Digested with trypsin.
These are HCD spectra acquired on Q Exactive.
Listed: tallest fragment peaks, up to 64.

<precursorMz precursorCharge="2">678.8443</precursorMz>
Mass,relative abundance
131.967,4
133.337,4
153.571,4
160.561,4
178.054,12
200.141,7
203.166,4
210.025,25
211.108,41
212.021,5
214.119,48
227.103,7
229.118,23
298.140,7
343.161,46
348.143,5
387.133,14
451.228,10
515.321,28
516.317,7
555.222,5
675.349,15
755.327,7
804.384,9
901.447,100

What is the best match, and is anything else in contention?
[Acetyl]-SVNIPEC[Carbamidomethyl]PASLK (99%)

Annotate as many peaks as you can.
515.321 y5+; 675.349 y6+; 804.384 y7+; 901.447 y8+; 451.228 y8++; 229.118 b2+; 343.161 b3+; 211.108 b2-H2O+; 214.119 int(VN); 227.103 int(PE); 387.133 int(PEC[Carbamidomethyl]); 555.222 int(PEC[Carbamidomethyl]PA)

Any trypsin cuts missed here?
Zero missed sites.

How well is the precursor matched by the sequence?
The calculated value is m/z 678.8450, and the resulting error is -1.1 ppm.

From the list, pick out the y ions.
y5, y6, y7 and y8.